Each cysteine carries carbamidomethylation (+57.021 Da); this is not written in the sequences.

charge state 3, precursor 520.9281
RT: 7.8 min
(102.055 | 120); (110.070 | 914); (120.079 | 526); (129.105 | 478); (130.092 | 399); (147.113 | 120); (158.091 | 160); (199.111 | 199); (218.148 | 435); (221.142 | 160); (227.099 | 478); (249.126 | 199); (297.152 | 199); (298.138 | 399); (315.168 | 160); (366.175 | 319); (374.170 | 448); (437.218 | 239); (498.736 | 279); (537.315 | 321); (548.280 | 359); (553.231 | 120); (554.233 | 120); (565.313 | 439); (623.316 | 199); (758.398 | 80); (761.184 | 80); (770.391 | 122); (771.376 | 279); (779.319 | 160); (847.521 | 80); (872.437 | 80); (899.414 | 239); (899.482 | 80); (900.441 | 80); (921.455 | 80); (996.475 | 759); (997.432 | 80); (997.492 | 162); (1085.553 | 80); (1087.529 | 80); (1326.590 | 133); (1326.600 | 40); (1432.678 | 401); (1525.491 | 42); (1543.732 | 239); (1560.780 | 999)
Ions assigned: 147.113 (y1 +K), 218.148 (y2 +A), 623.316 (y5 +FEE), 899.414 (y7 +EF), 996.475 (y8 +P), 498.736 (y8(2+)), 1432.678 (y12), 315.168 (b3 +KAD), 565.313 (b5 +IH), 1085.553 (b9), 297.152 (b3-18), 298.138 (b3-17), 548.280 (b5-17), 921.455 (b8-17), 1326.600 (b11-17), 537.315 (a5), 1560.780 (precursor), 374.170 (int PEF), 437.218 (int ADIH), 553.231 (int EFFE), 102.055 (Imm-E), 110.070 (Imm-H), 120.079 (Imm-F)
Ranking:
#1 KADIHPEFFEEAK	high, 99%
Modified residues: none; Chemical formula: C72H105N17O22; Theoretical neutral mass: 1559.7620 Da; Error: +0.3 ppm; Backbone bonds with an ion: 8 of 12; Order not shown by the fragments: A2-D3, I4-H5, E7-F8

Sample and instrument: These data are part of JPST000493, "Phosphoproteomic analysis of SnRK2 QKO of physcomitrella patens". Sample conditions: organism: Physcomitrella patens. Proteins were cut into peptides with trypsin. The instrument used was TripleTOF 5600.